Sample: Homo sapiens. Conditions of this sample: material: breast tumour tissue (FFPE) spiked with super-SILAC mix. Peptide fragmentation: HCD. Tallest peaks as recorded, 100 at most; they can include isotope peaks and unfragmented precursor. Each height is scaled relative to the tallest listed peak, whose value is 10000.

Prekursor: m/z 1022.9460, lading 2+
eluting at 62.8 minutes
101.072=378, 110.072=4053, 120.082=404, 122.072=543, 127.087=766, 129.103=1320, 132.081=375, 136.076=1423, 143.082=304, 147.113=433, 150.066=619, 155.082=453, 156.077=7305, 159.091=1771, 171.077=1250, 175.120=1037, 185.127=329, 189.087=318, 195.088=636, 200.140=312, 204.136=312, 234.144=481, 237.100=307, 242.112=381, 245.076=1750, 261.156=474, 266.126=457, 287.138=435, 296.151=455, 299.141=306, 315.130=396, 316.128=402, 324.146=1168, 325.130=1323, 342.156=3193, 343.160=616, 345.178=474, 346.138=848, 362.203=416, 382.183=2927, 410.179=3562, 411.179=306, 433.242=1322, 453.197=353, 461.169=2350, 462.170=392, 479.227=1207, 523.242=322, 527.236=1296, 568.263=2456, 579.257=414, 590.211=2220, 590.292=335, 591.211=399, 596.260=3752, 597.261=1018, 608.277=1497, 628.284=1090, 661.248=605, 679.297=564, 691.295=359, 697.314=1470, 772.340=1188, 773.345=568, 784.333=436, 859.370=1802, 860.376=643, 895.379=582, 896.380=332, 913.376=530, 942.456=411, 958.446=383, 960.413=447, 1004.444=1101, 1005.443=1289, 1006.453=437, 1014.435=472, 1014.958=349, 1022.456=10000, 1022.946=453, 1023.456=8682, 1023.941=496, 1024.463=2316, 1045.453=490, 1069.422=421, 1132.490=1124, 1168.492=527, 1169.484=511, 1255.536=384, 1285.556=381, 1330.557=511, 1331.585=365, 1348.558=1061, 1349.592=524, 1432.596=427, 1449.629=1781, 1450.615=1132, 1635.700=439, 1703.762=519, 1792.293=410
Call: GSAGHWTSESSVSGSTGQWH - very high
Monoisotopic mass: 2043.8671 Da
Share of listed intensity explained: 49%
Protein match: Fibrinogen alpha chain (FGA, P02671)
Organism: Homo sapiens
Neutral mass: 2043.877 Da
Order taken from the database: G1-H5, G17-Q18
Explained peaks:
* 101.072 = imm. Q
* 110.072 = imm. H
* 156.077 = y1
* 159.091 = imm. W
* 171.077 = internal TS-H2O
* 189.087 = internal TS
* 195.088 = internal GH
* 266.126 = internal AGH
* 287.138 = internal TGQ
* 324.146 = y2-H2O
* 342.156 = y2
* 343.160 = y2 isotope
* 382.183 = a5
* 410.179 = b5
* 411.179 = b5 isotope
* 453.197 = y3-NH3
* 523.242 = y10++
* 527.236 = y4
* 568.263 = a6
* 596.260 = b6
* 597.261 = b6 isotope
* 628.284 = y5
* 679.297 = b7-H2O
* 697.314 = b7
* 772.340 = y7
* 773.345 = y7 isotope
* 784.333 = b8
* 859.370 = y8
* 860.376 = y8 isotope
* 895.379 = b9-H2O
* 896.380 = b9-H2O isotope
* 913.376 = b9
* 958.446 = y9
* 1014.435 = prec-NH3++
* 1022.946 = prec++
* 1045.453 = y10
* 1069.422 = b11-H2O
* 1132.490 = y11
* 1168.492 = b12-H2O
* 1255.536 = b13-H2O
* 1330.557 = b14
* 1348.558 = y13
* 1432.596 = y14-NH3
* 1449.629 = y14
* 1635.700 = y15